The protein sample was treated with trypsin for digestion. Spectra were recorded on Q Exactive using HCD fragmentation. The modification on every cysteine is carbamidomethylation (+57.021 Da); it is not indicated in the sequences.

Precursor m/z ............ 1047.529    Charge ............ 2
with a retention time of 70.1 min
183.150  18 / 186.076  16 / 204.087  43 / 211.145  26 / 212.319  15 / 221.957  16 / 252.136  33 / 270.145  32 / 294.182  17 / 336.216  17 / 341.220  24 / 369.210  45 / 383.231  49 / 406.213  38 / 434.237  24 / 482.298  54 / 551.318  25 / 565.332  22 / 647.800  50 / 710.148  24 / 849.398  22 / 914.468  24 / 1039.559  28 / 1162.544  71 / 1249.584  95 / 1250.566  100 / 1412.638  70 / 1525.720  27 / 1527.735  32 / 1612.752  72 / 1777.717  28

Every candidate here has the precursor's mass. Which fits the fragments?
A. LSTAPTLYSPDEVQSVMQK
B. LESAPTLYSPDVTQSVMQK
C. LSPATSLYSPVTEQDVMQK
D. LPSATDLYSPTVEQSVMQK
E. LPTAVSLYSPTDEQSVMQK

Candidate E.

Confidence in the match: 99%
Identified fragments: 1249.584 -> y11 | 1612.752 -> y14 | 1162.544 -> y10 | 1412.638 -> y12 | 482.298 -> b5 | 383.231 -> b4 | 406.213 -> y3 | 252.136 -> internal-PTA-18 | 270.145 -> internal-PTA | 1525.720 -> y13 | 211.145 -> b2 | 551.318 -> b6-18 | 183.150 -> a2 | 294.182 -> b3-18